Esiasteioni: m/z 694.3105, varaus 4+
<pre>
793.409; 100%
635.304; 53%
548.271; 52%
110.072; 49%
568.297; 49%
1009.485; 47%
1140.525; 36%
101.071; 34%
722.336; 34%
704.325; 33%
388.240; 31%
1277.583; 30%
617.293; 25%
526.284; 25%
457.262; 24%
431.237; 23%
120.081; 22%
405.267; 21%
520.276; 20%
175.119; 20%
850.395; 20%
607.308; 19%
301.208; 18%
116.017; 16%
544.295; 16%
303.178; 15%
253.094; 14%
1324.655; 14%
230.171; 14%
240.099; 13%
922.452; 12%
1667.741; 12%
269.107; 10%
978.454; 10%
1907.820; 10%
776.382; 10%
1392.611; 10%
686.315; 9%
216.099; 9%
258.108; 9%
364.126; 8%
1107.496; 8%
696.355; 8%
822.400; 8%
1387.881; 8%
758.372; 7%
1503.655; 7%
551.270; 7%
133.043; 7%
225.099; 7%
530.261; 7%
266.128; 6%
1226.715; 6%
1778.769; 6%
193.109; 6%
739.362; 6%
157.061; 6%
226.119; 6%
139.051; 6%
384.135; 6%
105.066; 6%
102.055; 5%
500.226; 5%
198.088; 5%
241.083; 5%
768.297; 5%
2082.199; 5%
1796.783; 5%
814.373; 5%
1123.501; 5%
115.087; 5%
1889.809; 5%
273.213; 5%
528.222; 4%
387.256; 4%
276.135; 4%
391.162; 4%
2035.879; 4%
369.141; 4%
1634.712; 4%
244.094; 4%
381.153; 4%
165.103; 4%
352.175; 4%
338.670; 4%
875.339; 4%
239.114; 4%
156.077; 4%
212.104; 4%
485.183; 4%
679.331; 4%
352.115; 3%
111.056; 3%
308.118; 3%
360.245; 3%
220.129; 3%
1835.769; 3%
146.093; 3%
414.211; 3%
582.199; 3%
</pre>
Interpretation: (tmt)-ASC(cam)SSQQEFQDHMSEPQHQQR
Conf.: high, 99%
Competing matches: none found
Modifications: a TMT 6/10/11-plex tag on the N-terminus and carbamidomethylation on C3
Formula: C109[13C]4H173N36[15N]O41S2
Share of listed intensity explained: 79%
Cleavages seen: 19 of 20
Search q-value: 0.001
Labelled peaks:
* 101.071 = imm(Q)
* 102.055 = imm(E)
* 110.072 = imm(H)
* 120.081 = imm(F)
* 133.043 = imm(C(cam))
* 175.119 = y1
* 198.088 = int. SQ-H2O
* 216.099 = int. SQ
* 225.099 = int. DH-CO
* 226.119 = int. PQ
* 230.171 = intact tag
* 240.099 = int. QE-H2O
* 244.094 = int. QD
* 253.094 = int. DH
* 258.108 = int. QE
* 266.128 = int. QH
* 269.107 = int. HM
* 273.213 = a1
* 276.135 = y4-NH3^2
* 301.208 = b1
* 303.178 = y2
* 360.245 = a2
* 381.153 = int. QDH
* 384.135 = int. DHM
* 388.240 = b2
* 391.162 = int. FQD
* 414.211 = y3-NH3
* 431.237 = y3
* 485.183 = int. HMSE
* 520.276 = a3
* 528.222 = int. FQDH
* 530.261 = b3-H2O
* 548.271 = b3
* 551.270 = y4-NH3
* 568.297 = y4
* 607.308 = a4
* 617.293 = b4-H2O
* 635.304 = b4
* 679.331 = y5-NH3
* 696.355 = y5
* 704.325 = b5-H2O
* 722.336 = b5
* 776.382 = y6-NH3
* 793.409 = y6
* 822.400 = a6
* 850.395 = b6
* 922.452 = y7
* 978.454 = b7
* 1009.485 = y8
* 1107.496 = b8
* 1123.501 = y9-NH3
* 1140.525 = y9
* 1277.583 = y10
* 1392.611 = y11
* 1503.655 = y12-NH3
* 1634.712 = b12
* 1667.741 = y13
* 1778.769 = y14-H2O
* 1796.783 = y14
* 1835.769 = b14-NH3
* 1907.820 = y15-NH3
* 2035.879 = y16-NH3

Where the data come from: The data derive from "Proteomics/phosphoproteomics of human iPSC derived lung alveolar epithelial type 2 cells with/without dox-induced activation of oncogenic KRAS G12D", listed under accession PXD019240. Source species: Homo sapiens. Sample conditions: strain: iPSC line with NKX2-1 GFP and SFTPC tdTomato reporters; material: iPSC-derived alveolar epithelial type 2 cells; genotype: doxycycline-inducible KRAS G12D in AAVS1; extract: whole proteome; tmt mix: doxycycline vs vehicle. Digestion enzyme: trypsin. MS/MS acquired on Q Exactive HF-X. Fragments with a clear isotope pattern were recalculated as singly charged ions.